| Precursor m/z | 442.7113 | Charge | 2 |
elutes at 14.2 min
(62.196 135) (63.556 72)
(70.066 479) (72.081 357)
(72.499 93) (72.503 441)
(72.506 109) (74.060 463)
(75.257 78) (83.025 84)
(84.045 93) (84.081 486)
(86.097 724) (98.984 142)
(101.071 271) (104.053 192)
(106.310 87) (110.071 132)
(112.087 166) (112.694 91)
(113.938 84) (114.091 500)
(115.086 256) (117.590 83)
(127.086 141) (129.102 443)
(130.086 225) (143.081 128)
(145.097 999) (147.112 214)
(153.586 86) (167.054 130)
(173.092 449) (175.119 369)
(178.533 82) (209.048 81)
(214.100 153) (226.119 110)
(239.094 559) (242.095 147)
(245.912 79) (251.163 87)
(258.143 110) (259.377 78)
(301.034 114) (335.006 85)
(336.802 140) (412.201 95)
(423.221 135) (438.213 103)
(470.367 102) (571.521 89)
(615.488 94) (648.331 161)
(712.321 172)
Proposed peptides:
- TAAAM(ox)FEK (90%)
PTMs: oxidation on M5
Calculated mass: 883.4110 Da
Error: -3.3 ppm
Matched intensity: 37%
Bonds covered: 3 of 7
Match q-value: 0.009
Protein: Peptidase M48 domain-containing protein (NITMOv2_1069, A0A0K2G986)
Position in protein: 318-325
Taxon: Nitrospira moscoviensis
Neutral mass: 883.408 Da
Residues the ladder does not order: T1-A2, A3-M5, F6-E7
Peak labels:
74.060,a1
84.045,imm. E-H2O
84.081,imm. K-NH3
104.053,imm. M
129.102,y1-H2O
130.086,y1-NH3
145.097,a2
147.112,y1
173.092,b2
226.119,b3-H2O
258.143,y2-H2O
423.221,y3
648.331,y6-CH4SO
712.321,y6

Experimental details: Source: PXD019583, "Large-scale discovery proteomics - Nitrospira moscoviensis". Sampled organism(s): Nitrospira moscoviensis. Sample details: run type: fraction series; strain: M-1; genome: NZ_CP011801.1; material: cells; medium: NOB mineral salts medium with nitrite; setting: membrane bioreactor, steady state; extract: soluble protein fraction, high pH reversed-phase fractionated; fraction: high pH fraction 3. Proteins were cut into peptides with trypsin. Instrument: Q Exactive.